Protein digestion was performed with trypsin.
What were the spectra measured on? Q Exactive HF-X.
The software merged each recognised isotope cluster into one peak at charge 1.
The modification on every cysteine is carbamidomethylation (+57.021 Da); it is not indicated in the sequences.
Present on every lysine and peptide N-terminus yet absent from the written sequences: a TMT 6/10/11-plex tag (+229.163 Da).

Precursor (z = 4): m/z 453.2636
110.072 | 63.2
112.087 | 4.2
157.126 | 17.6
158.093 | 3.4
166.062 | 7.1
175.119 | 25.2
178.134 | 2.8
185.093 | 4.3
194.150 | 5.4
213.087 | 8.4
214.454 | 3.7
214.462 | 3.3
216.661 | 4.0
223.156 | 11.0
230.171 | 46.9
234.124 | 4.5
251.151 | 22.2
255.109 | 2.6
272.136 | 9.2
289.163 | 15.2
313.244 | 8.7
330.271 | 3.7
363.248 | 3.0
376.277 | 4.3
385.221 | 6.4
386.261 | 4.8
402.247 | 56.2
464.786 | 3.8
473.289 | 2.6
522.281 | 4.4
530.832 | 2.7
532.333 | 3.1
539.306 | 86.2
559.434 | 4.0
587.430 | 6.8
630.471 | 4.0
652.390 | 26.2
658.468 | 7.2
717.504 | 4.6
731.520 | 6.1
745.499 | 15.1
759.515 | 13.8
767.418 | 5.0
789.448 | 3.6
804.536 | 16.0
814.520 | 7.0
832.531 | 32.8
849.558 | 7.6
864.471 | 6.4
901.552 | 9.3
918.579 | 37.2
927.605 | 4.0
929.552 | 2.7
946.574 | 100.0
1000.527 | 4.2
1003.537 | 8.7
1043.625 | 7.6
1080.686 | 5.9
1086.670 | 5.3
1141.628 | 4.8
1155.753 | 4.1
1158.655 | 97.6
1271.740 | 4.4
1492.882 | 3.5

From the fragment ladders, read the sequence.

Since the precursor at m/z 453.2636 has charge 4+, its neutral mass is 1809.025 Da.

y ladder, starting at 19.018 for water plus a proton, read from the C-terminus:
y1 175.119: +156.101 = R
y2 289.163: +114.044 = N
y3 402.247: +113.084 = L/I
y4 539.306: +137.059 = H
y5 652.390: +113.084 = L/I
y6 767.418: +115.028 = D
y7 864.471: +97.053 = P
Subtract the last y ion from the whole peptide (MH+): 945.56 = unidentified residues

The b ions, taken from the N-terminus, build up from a proton (1.007):
b1 587.430: +586.423 = K(+229.16) with the terminal +229.16
b2 658.468: +71.038 = A
b3 745.499: +87.031 = S
b4 832.531: +87.032 = S
b5 946.574: +114.043 = N
b6 1043.625: +97.051 = P
b7 1158.655: +115.030 = D
b8 1271.740: +113.085 = L/I

The matched sequence, KASSNPDLHLNR, has a theoretical mass of 1809.026 Da. These steps cannot tell L from I.

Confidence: very high, 99%
Annotated peaks: imm(H) at 110.072; imm(R-NH3) at 112.087; y_1-NH3+ at 158.093; y_1+ at 175.119; int(PD-CO) at 185.093; int(PD) at 213.087; int(LH-CO) at 223.156; tag ion at 230.171; int(LH) at 251.151; y_2-NH3+ at 272.136; y_2+ at 289.163; y_3-NH3+ at 385.221; y_3+ at 402.247; b_5-H2O++ at 464.786; y_4-NH3+ at 522.281; y_4+ at 539.306; a_1+ at 559.434; b_1+ at 587.430; a_2+ at 630.471; y_5+ at 652.390; b_2+ at 658.468; a_3+ at 717.504; b_3+ at 745.499; y_6+ at 767.418; a_4+ at 804.536; b_4-H2O+ at 814.520; b_4+ at 832.531; y_7+ at 864.471; a_5+ at 918.579; b_5-NH3+ at 929.552; b_5+ at 946.574; b_6+ at 1043.625; b_7-NH3+ at 1141.628; b_7+ at 1158.655; b_8+ at 1271.740